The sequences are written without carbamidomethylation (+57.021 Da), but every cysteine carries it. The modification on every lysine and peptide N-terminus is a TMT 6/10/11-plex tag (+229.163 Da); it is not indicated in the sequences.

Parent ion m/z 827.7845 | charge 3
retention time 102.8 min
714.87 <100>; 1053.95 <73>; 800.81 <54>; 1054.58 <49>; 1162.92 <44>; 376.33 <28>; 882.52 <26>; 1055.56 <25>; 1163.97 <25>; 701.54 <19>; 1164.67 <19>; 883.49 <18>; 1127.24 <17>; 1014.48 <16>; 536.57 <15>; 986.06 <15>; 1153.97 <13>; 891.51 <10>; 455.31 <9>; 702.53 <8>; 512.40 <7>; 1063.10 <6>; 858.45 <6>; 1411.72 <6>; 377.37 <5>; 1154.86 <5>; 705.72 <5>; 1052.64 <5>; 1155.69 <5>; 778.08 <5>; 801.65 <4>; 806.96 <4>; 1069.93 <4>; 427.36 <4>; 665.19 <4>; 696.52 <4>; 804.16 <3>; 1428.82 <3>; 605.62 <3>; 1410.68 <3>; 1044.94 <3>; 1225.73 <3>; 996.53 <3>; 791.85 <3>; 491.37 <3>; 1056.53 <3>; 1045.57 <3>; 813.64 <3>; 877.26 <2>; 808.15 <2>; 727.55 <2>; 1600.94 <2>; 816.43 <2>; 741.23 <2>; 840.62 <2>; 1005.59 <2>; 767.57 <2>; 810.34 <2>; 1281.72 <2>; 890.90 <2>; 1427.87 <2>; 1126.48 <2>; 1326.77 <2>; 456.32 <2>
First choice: PQGPSADGDVGAELTRPLDK (very strong, 99%)
Formula: C101[13C]8H179N27[15N]2O36; Calculated monoisotopic mass: 2480.3277 Da; Error: +1.6 ppm; Matched intensity: 66%; Cleavages seen: 12 of 19; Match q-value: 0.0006; Organism: Homo sapiens; Precursor neutral mass: 2480.332 Da
Fragment matches:
714.87 <100> (y_11 2+); 1053.95 <73> (b_19 2+); 800.81 <54> (y_13 2+); 1054.58 <49> (b_9); 1162.92 <44> (?); 376.33 <28> (y_1); 882.52 <26> (b_7); 1055.56 <25> (b_9 M+1); 1163.97 <25> (?); 701.54 <19> (y_4); 1164.67 <19> (?); 883.49 <18> (b_7 M+1); 1127.24 <17> (?); 1014.48 <16> (y_18 2+); 536.57 <15> (y_7 2+); 986.06 <15> (?); 1153.97 <13> (?); 891.51 <10> (?); 455.31 <9> (b_2); 702.53 <8> (y_4 M+1); 512.40 <7> (b_3); 1063.10 <6> (?); 858.45 <6> (?); 1411.72 <6> (?); 377.37 <5> (y_1 M+1); 1154.86 <5> (?); 705.72 <5> (?); 1052.64 <5> (?); 1155.69 <5> (?); 778.08 <5> (?); 801.65 <4> (?); 806.96 <4> (?); 1069.93 <4> (?); 427.36 <4> (a_2); 665.19 <4> (y_10 2+); 696.52 <4> (b_5); 804.16 <3> (b_15-H2O 2+); 1428.82 <3> (?); 605.62 <3> (?); 1410.68 <3> (b_13); 1044.94 <3> (?); 1225.73 <3> (?); 996.53 <3> (?); 791.85 <3> (?); 491.37 <3> (y_2); 1056.53 <3> (?); 1045.57 <3> (?); 813.64 <3> (?); 877.26 <2> (?); 808.15 <2> (?); 727.55 <2> (?); 1600.94 <2> (?); 816.43 <2> (?); 741.23 <2> (?); 840.62 <2> (y_5-NH3); 1005.59 <2> (?); 767.57 <2> (b_6); 810.34 <2> (?); 1281.72 <2> (b_12); 890.90 <2> (?); 1427.87 <2> (y_11); 1126.48 <2> (?); 1326.77 <2> (?); 456.32 <2> (b_2 M+1)

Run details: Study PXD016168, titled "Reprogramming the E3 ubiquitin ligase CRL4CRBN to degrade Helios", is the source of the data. Biological source: Homo sapiens. Sample details: run type: fraction series; strain: Jurkat; material: cells; health: T-cell acute lymphoblastic leukemia cell line; time: 4 hours; tmt channels: vehicle (DMSO) x3, ALV1 1 µM, ALV2 1 µM; fraction: 19. Cleavage enzyme: trypsin. Spectra from Orbitrap Fusion Lumos, fragmentation method CID. MS2 resolution: low (0.5 m/z tolerance).